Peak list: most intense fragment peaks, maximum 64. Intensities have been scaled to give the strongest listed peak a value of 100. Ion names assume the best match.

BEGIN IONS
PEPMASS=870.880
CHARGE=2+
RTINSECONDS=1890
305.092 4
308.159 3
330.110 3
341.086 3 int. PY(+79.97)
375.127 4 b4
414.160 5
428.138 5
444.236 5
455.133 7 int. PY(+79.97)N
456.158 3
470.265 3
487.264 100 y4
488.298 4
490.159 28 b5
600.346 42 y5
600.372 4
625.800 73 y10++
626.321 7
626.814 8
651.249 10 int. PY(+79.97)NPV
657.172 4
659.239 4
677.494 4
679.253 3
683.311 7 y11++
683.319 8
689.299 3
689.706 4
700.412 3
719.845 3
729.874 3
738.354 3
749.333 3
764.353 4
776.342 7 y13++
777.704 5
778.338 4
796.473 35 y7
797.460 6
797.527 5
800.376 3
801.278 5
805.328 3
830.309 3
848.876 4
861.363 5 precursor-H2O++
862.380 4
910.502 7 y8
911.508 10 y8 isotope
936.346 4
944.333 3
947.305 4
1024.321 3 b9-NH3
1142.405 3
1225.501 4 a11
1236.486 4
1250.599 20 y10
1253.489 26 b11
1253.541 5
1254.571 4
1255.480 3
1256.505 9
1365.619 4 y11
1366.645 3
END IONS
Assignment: GMDADPY(+79.97)NPVLPTNR as its M+1 isotope
Confidence in the match: good
Lower-ranked matches: none close
Modifications: phosphorylation on Y7; Molecular formula: C71H111N20O27PS; Monoisotopic mass: 1738.7386 Da; Explained intensity: 68%; Cleavages seen: 7 of 14; Neutral mass: 1739.745 Da (M+1 peak); Residues whose order the peaks leave open: G1-M2, D3-A4, P6-Y7, P9-V10, P12-R15

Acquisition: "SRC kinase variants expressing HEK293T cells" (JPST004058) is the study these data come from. The sample comes from Homo sapiens. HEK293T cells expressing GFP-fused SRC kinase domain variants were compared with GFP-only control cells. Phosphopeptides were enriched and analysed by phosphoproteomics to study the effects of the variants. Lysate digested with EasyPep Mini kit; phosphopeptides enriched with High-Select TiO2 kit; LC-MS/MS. Conditions of this sample: strain: HEK293T; material: cell lysate; extract: TiO2 phosphopeptide enrichment. For digestion, trypsin was used.